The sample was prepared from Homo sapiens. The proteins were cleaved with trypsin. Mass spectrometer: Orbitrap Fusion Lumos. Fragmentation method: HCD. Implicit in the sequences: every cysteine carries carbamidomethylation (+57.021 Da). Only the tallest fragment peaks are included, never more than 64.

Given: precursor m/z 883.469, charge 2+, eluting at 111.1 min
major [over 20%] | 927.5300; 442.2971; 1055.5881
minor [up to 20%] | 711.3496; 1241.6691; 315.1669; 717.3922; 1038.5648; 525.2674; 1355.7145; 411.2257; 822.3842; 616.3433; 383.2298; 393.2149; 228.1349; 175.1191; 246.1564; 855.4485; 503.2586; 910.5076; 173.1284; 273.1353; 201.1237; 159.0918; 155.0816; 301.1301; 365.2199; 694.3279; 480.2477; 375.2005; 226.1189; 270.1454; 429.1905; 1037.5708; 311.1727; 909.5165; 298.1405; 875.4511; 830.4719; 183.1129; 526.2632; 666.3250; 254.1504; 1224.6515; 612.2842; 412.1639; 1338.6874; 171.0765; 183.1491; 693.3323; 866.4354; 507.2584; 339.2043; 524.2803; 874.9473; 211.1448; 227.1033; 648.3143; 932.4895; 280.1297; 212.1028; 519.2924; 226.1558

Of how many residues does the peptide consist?
Length: 15 residues.

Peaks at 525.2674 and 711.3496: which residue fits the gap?
The gap is 186.0822, which matches tryptophan (W), residue mass 186.0793.

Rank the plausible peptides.
1. [-17.0265]-QVSLNWQPLTLQEAR [99%]

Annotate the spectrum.
ion	m/z
immonium W	159.0918
int(SL-CO)	173.1284
y1	175.1191
a2	183.1129
int(PL-CO)	183.1491
int(SL)	201.1237
int(PL)	211.1448
int(QP)	226.1189
int(LN)	228.1349
y2	246.1564
a3	270.1454
int(NW-CO)	273.1353
b3-H2O	280.1297
b3	298.1405
int(NW)	301.1301
int(SLN)	315.1669
int(QPL)	339.2043
y3	375.2005
a4	383.2298
b4-H2O	393.2149
b4	411.2257
int(NWQ)	429.1905
y4	503.2586
b5-H2O	507.2584
y9-H2O++	519.2924
b5	525.2674
y5	616.3433
b6-H2O	693.3323
b6-NH3	694.3279
b6	711.3496
y6	717.3922
b7-NH3	822.3842
y7	830.4719
p-NH3++	874.9473
p-NH3++ isotope	875.4511
y8-H2O	909.5165
y8-NH3	910.5076
y8	927.5300
y9-H2O	1037.5708
y9-NH3	1038.5648
y9	1055.5881
y10-NH3	1224.6515
y10	1241.6691
y11-NH3	1338.6874
y11	1355.7145

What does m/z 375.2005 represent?
mz=375.2005; ion=y3; description=the last 3 residues (EAR), charge 1+

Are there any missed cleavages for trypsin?
No missed cleavages.

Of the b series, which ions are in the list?
b3, b4, b5 and b6.